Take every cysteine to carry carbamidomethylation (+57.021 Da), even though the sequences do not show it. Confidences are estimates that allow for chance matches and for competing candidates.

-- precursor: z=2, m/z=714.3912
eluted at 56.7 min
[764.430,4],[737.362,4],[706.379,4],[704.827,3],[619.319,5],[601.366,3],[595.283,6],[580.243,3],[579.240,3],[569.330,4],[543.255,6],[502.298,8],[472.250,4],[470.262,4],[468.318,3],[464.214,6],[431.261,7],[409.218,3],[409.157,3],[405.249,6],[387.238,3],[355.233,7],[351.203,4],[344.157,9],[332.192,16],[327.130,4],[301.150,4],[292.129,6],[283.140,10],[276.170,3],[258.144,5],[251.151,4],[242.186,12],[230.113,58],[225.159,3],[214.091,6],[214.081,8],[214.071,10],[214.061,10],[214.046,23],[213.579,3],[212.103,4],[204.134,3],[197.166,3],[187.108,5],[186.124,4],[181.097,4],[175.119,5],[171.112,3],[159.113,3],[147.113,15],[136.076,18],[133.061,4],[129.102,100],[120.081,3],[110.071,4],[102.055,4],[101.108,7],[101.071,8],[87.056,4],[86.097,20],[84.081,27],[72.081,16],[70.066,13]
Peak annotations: 147.113 y(1) +K; 332.192 y(3) +GQ; 431.261 y(4) +V; 502.298 y(5) +A; 601.366 y(6) +V; 764.430 y(7) +Y; 242.186 b(2) +KL; 405.249 b(3) +Y; 129.102 y(1)-H2O; 258.144 y(2)-NH3; 225.159 b(2)-NH3; 387.238 b(3)-H2O; 101.108 a(1); 72.081 V immonium; 84.081 K-NH3 immonium; 86.097 L/I immonium; 101.071 Q immonium; 136.076 Y immonium
Rank 1: KLYCVYVAVGQK (prob. 99%)
Mods: only the fixed ones; Formula: C66H106N16O17S; Theoretical neutral mass: 1426.7643 Da; Intensity explained: 48%; Bonds covered: 8 of 11; Protein: ATP synthase subunit alpha (CNAG_05750, J9VP88); Position in protein: 229-240; Neutral mass: 1426.768 Da; Order not fixed by the main ion series: K1-L2, C4-V5, G10-Q11

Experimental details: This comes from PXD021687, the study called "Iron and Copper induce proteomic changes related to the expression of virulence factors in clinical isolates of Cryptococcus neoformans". Sampled organism(s): Cryptococcus neoformans VNI. Sample conditions: strain: clinical isolate 2807 (VNI); material: cytoplasmic protein extract of yeast cells; medium: minimal medium. Proteins were subjected to digestion with trypsin. Spectra were acquired on Q Exactive HF.